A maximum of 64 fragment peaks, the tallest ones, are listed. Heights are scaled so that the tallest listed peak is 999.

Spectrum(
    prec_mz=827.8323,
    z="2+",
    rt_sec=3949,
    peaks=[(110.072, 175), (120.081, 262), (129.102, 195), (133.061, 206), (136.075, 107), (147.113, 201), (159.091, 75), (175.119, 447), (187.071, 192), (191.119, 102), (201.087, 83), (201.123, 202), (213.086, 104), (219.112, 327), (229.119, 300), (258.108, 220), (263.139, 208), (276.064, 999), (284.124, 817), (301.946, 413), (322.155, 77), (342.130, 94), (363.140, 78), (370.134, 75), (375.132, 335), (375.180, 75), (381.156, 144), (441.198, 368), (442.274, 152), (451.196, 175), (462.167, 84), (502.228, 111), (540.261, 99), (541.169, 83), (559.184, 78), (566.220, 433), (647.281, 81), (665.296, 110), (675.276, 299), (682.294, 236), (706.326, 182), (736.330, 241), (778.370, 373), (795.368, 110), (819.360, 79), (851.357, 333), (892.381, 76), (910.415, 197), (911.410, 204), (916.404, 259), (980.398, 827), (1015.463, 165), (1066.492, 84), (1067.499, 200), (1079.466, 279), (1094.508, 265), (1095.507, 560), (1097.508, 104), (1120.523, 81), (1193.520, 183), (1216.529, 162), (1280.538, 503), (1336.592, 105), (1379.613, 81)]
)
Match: DC[Carbamidomethyl]VSNVEDAVDEM[Oxidation]R
Confidence: 90%
Modifications: carbamidomethylation on C2 and oxidation on M13; Molecular formula: C63H103N19O29S2; Calculated monoisotopic mass: 1653.6611 Da; Error: -6.6 ppm; Matched intensity: 42%; Bonds covered: 12 of 13; Precursor neutral mass: 1653.650 Da; Order taken from the database: D1-C2
Explained peaks: {"y1": 175.119, "b2": 276.064, "y2": 322.155, "b3": 375.132, "y3": 451.196, "b4": 462.167, "y4-CH4SO": 502.228, "b5-NH3": 559.184, "y4": 566.220, "y5-H2O": 647.281, "y5": 665.296, "b6": 675.276, "y6": 736.330, "y7": 851.357, "y8-CH4SO": 916.404, "y8": 980.398, "y9-CH4SO": 1015.463, "y9": 1079.466, "y10": 1193.520, "y11": 1280.538, "y12": 1379.613}

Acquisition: organism=Arabidopsis thaliana. Recorded for this sample: strain: Columbia-0; genotype: wild type. Enzyme used for proteolysis: trypsin. Measured on Q Exactive HF (HCD).